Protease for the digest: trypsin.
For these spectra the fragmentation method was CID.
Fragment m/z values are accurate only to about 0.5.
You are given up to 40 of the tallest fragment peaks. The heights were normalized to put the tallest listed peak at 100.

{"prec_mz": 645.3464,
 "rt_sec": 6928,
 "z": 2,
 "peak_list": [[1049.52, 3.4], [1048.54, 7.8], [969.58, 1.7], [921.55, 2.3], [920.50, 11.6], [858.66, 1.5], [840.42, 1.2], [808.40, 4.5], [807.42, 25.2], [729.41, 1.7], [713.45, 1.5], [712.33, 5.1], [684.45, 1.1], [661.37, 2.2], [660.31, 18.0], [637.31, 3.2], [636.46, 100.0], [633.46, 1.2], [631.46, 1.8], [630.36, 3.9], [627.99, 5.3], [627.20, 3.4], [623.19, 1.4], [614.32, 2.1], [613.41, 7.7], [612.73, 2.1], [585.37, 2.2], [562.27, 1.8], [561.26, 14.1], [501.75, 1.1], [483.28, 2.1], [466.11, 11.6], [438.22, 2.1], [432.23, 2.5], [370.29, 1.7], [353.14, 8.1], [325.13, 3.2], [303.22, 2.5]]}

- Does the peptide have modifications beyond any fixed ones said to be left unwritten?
  The answer is no.

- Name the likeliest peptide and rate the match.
  1. QLGALFVEEQR (confidence 99%)

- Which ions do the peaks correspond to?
  303.22 (y2 +QR) | 432.23 (y3 +E) | 561.26 (y4 +E) | 660.31 (y5 +V) | 807.42 (y6 +F) | 920.50 (y7 +L) | 1048.54 (y9 +GA) | 483.28 (b5) | 630.36 (b6 +F) | 729.41 (b7 +V) | 353.14 (b4-NH3) | 613.41 (b6-NH3) | 712.33 (b7-NH3) | 840.42 (b8-H2O) | 636.46 (parent-H2O++) | 562.27 (y4 M+1) | 614.32 (b6-NH3 M+1) | 631.46 (b6 M+1) | 661.37 (y5 M+1) | 713.45 (b7-NH3 M+1) | 808.40 (y6 M+1) | 921.55 (y7 M+1) | 1049.52 (y9 M+1)

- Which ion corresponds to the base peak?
  The peak at m/z 636.46 comes from parent-H2O++, that is, the whole peptide after loss of water.

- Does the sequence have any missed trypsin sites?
  No missed sites.

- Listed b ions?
  b5, b6 and b7.

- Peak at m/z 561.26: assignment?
  Peak at m/z 561.26, assigned y4: the last 4 residues (EEQR), charge 1+.